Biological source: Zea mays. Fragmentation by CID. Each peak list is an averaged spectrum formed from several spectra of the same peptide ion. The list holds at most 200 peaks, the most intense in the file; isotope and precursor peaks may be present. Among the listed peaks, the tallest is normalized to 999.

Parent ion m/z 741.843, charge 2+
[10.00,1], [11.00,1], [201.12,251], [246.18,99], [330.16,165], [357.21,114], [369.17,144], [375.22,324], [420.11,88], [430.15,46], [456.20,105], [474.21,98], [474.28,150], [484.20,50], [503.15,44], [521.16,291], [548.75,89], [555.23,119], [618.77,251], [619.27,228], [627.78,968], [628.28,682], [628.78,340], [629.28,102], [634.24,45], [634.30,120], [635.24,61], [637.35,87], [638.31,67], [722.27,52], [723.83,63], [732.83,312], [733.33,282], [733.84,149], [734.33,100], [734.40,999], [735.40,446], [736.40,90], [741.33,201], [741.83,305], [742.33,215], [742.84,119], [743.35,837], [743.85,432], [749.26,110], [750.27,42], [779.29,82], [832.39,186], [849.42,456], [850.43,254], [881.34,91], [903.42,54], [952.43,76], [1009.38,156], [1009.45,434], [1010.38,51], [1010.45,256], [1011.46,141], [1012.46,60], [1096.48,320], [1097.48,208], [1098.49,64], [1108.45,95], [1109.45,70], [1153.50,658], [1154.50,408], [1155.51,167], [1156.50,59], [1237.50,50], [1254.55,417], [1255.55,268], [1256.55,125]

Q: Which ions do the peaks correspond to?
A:
246.18 y2+ +VK
375.22 y3+ +E
474.28 y4+ +V
637.35 y5+ +Y
734.40 y6+ +P
849.42 y7+ +D
1009.45 y8+ +C[Carbamidomethyl]
1096.48 y9+ +S
548.75 y9++
1153.50 y10+ +G
1254.55 y11+ +T
627.78 y11++
330.16 b3+ +DIT
474.21 b5+ +GS
634.24 b6+ +C[Carbamidomethyl]
749.26 b7+ +D
1009.38 b9+ +PY
1108.45 b10+ +V
1237.50 b11+ +E
357.21 y3-H2O+
832.39 y7-NH3+
618.77 y11-H2O++
369.17 b4-H2O+
456.20 b5-H2O+
201.12 a2+
732.83 precursor-H2O++
741.83 precursor++
420.11 int GSC[Carbamidomethyl]D
619.27 y11-H2O++ isotope
628.28 y11++ isotope
628.78 y11++ 2nd isotope
629.28 y11++ 3rd isotope
733.33 precursor-H2O++ isotope
733.84 precursor-H2O++ 2nd isotope
734.33 precursor-H2O++ 3rd isotope
735.40 y6+ isotope
736.40 y6+ 2nd isotope
742.33 precursor++ isotope
742.84 precursor++ 2nd isotope
750.27 b7+ isotope
850.43 y7+ isotope
1010.38 b9+ isotope
1010.45 y8+ isotope
1011.46 y8+ 2nd isotope
1012.46 y8+ 3rd isotope
1097.48 y9+ isotope
1098.49 y9+ 2nd isotope
1109.45 b10+ isotope
1154.50 y10+ isotope
1155.51 y10+ 2nd isotope
1156.50 y10+ 3rd isotope
1255.55 y11+ isotope
1256.55 y11+ 2nd isotope

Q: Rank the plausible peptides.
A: DITGSC[Carbamidomethyl]DPYVEVK (99%)

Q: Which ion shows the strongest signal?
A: That's y6+ at m/z 734.40, in other words the last 6 residues (PYVEVK), charge 1+.

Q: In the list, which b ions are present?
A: b3, b5, b6, b7, b9, b10 and b11.

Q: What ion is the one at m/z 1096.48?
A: m/z 1096.48 is identified as y9+, representing the last 9 residues (SCDPYVEVK), charge 1+.